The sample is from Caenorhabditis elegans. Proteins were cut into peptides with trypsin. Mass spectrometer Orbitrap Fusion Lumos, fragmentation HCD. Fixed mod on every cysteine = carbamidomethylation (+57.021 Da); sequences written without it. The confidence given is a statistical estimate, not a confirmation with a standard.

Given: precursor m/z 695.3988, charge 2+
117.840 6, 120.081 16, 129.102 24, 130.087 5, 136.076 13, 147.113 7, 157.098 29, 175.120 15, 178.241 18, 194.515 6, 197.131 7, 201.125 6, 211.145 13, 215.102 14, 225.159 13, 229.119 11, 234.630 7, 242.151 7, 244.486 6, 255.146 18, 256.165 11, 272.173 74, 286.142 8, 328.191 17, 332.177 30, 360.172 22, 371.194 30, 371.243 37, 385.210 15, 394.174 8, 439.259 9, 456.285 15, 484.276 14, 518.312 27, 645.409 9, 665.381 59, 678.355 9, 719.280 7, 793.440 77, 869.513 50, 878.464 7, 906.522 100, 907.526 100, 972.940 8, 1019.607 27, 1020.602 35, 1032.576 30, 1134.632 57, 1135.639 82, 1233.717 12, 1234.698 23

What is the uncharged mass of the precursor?
It is 1388.783 Da, since (m/z − 1.00728) × 2 gives that value.

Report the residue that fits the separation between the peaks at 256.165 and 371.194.
A residue mass of 115.027, that of aspartate (D), matches the observed gap of 115.029.

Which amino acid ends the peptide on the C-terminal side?
R = arginine.

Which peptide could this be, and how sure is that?
GVVDILQFFVPR
ID confidence: 99%
Close rivals: none found

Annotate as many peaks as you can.
| m/z | ion |
|---|---|
| 175.120 | y1 +R |
| 272.173 | y2 +P |
| 371.243 | y3 +V |
| 518.312 | y4 +F |
| 665.381 | y5 +F |
| 793.440 | y6 +Q |
| 906.522 | y7 +L |
| 1019.607 | y8 +I |
| 1134.632 | y9 +D |
| 1233.717 | y10 +V |
| 157.098 | b2 +GV |
| 256.165 | b3 +V |
| 371.194 | b4 +D |
| 484.276 | b5 +I |
| 255.146 | y2-NH3 |
| 129.102 | a2 |
| 456.285 | a5 |
| 197.131 | internal VP |
| 201.125 | internal DI-CO |
| 215.102 | internal VD |
| 229.119 | internal DI |
| 242.151 | internal LQ |
| 328.191 | internal VDI |
| 120.081 | imm F |
| 907.526 | y7 M+1 |
| 1020.602 | y8 M+1 |

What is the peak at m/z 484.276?
The signal at m/z 484.276 is annotated b5: the first 5 residues (GVVDI), charge 1+.

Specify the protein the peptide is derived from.
Coronin-like protein cor-1 (cor-1, Q21624), residues 339 to 350.

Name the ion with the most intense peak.
The ion y7 accounts for m/z 906.522: the last 7 residues (LQFFVPR), charge 1+.